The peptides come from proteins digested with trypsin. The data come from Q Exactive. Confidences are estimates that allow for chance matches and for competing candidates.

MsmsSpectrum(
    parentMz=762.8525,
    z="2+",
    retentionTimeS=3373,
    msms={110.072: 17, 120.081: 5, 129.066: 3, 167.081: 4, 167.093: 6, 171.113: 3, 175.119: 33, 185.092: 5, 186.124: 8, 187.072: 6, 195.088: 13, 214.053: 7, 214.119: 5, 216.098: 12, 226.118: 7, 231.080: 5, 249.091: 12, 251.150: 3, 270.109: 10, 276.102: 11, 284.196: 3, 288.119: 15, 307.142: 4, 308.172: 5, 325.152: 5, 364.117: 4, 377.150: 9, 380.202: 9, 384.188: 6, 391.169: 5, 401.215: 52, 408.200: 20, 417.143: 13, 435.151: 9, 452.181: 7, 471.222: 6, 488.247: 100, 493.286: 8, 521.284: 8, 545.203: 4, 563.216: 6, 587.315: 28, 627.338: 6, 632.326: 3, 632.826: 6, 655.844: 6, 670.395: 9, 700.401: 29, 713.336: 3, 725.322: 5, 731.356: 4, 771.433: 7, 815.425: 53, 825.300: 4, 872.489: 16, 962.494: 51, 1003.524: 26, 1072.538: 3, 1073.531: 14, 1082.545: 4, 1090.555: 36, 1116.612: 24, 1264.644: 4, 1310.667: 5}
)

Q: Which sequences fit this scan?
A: ADTM(+15.99)QFDLVSPER
P(correct): 0.99

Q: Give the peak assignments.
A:
| m/z | ion |
|---|---|
| 120.081 | F immonium |
| 167.081 | int(SP-H2O) |
| 175.119 | y1 |
| 185.092 | int(SP) |
| 187.072 | b2 |
| 231.080 | int(TM(+15.99)-H2O) |
| 249.091 | int(TM(+15.99)) |
| 270.109 | b3-H2O |
| 276.102 | int(M(+15.99)Q) |
| 288.119 | b3 |
| 364.117 | int(DTM(+15.99)) |
| 377.150 | int(TM(+15.99)Q) |
| 384.188 | y3-NH3 |
| 401.215 | y3 |
| 417.143 | b4-H2O |
| 435.151 | b4 |
| 471.222 | y4-NH3 |
| 488.247 | y4 |
| 545.203 | b5-H2O |
| 563.216 | b5 |
| 587.315 | y5 |
| 700.401 | y6 |
| 815.425 | y7 |
| 962.494 | y8 |
| 1072.538 | y9-H2O |
| 1073.531 | y9-NH3 |
| 1090.555 | y9 |

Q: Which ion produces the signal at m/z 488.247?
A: You are looking at y4 at m/z 488.247, which corresponds to the last 4 residues (SPER), charge 1+.

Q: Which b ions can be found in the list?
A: b2, b3, b4 and b5.

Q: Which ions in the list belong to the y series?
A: y1, y3, y4, y5, y6, y7, y8 and y9.